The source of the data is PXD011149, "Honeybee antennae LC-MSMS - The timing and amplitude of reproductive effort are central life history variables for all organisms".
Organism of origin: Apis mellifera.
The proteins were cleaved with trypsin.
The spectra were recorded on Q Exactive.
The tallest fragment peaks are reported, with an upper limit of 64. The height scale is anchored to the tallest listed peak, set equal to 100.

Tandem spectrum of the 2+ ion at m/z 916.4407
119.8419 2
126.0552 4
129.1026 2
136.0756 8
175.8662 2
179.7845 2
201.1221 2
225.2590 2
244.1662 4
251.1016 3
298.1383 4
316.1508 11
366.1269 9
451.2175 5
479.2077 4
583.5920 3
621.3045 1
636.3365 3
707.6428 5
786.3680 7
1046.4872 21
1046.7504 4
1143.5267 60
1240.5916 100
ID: LSDYIPPPYPNEEAAR (confidence 0.90)
Modified residues: none; Chemical formula: C83H122N20O27; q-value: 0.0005; From protein: Cytochrome c1, heme protein, mitochondrial (413605, A0A7M7R6S0); Location: 153-168; Neutral mass: 1830.867 Da
Fragment assignments:
119.8419 2 "unassigned"
126.0552 4 "unassigned"
129.1026 2 "unassigned"
136.0756 8 "imm(Y)"
175.8662 2 "unassigned"
179.7845 2 "unassigned"
201.1221 2 "b2"
225.2590 2 "unassigned"
244.1662 4 "unassigned"
251.1016 3 "unassigned"
298.1383 4 "b3-H2O"
316.1508 11 "b3"
366.1269 9 "internal-SDY"
451.2175 5 "a4"
479.2077 4 "b4"
583.5920 3 "unassigned"
621.3045 1 "unassigned"
636.3365 3 "unassigned"
707.6428 5 "unassigned"
786.3680 7 "y7"
1046.4872 21 "y9"
1046.7504 4 "unassigned"
1143.5267 60 "y10"
1240.5916 100 "y11"